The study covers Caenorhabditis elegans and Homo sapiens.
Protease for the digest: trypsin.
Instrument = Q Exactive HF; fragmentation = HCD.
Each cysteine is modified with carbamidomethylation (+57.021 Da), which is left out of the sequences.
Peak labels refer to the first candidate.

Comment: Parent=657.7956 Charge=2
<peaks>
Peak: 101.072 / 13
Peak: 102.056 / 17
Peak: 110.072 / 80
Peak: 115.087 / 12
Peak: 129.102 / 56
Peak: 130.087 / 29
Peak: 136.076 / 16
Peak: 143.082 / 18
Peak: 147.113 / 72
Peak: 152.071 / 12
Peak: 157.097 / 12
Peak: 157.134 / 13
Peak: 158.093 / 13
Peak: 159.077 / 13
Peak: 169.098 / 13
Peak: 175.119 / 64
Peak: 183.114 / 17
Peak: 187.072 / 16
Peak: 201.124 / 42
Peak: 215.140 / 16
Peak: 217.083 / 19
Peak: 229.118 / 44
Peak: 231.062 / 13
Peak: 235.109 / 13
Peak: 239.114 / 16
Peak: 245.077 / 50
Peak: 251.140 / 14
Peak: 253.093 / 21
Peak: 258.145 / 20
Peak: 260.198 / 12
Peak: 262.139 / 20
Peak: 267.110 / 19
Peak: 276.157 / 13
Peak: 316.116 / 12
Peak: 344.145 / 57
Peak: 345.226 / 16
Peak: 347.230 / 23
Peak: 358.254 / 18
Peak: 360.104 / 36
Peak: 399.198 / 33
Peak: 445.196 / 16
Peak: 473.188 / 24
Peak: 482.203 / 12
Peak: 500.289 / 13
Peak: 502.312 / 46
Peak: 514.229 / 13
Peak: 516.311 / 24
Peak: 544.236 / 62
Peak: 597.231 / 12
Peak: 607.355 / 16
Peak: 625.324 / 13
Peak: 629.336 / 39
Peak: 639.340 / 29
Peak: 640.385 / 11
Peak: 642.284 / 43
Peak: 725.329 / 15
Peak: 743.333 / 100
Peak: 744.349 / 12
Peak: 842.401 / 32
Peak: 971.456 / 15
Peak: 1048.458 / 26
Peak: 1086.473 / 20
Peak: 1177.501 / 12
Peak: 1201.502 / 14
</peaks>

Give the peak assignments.
y(1) +K (147.11); y(2) +D (262.14); y(3) +H (399.20); y(4) +D (514.23); y(6) +GA (642.28); y(7) +T (743.33); y(8) +V (842.40); y(9) +E (971.46); y(10) +D (1086.47); y(11) +D (1201.50); b(2) +LD (229.12); b(3) +D (344.15); b(4) +E (473.19); y(1)-H2O (129.10); y(1)-NH3 (130.09); y(7)-H2O (725.33); a(2) (201.12); a(4) (445.20); int. TG (159.08); int. AD (187.07); int. DE-CO (217.08); int. DD (231.06); int. DE (245.08); int. DH (253.09); int. VTG (258.15); int. DDE (360.10); imm. E (102.06); imm. H (110.07)

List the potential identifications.
LDDEVTGADHDK (0.99)

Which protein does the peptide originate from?
Poly(A) RNA polymerase gld-2 (gld-2, O17087, Caenorhabditis elegans), residues 445 to 456.

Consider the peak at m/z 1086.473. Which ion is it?
The annotation at m/z 1086.473 is y(10), which stands for the last 10 residues (DEVTGADHDK), charge 1+.

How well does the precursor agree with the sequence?
Calculated m/z 657.7940 implies an error of +2.4 ppm.